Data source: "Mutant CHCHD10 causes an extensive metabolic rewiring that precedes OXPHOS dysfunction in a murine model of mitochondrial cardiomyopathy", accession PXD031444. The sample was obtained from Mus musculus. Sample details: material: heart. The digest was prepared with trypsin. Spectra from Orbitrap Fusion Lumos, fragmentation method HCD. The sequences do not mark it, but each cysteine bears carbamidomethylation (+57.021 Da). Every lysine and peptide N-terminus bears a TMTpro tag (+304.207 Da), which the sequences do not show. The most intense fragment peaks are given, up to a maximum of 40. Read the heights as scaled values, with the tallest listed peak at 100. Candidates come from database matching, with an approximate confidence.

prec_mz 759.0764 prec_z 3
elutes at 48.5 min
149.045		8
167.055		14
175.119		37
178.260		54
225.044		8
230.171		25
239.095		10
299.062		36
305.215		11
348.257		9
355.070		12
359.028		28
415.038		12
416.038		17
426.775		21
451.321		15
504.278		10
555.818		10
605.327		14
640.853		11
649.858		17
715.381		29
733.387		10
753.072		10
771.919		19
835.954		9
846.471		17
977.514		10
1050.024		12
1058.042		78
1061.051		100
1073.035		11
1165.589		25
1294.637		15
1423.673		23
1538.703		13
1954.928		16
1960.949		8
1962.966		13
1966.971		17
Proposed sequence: KDEESTMLQTSLER - secure
Chemical formula: C83[13C]14H165N21[15N]4O34S | Theoretical neutral mass: 2274.2023 Da | Precursor error: +2.2 ppm | Protein match: FYVE and coiled-coil domain-containing protein 1 (Fyco1, Q8VDC1) | Residues the ladder does not order: S5-T6, S11-E13
Peak annotations: 175.119 -> y1, 305.215 -> whole tag, 426.775 -> b2++, 504.278 -> y4, 555.818 -> b4++, 605.327 -> y5, 640.853 -> b6-H2O++, 649.858 -> b6++, 715.381 -> b7++, 733.387 -> y6, 753.072 -> precursor-H2O+++, 771.919 -> b8++, 835.954 -> b9++, 846.471 -> y7, 977.514 -> y8, 1165.589 -> y10, 1294.637 -> y11, 1423.673 -> y12, 1538.703 -> y13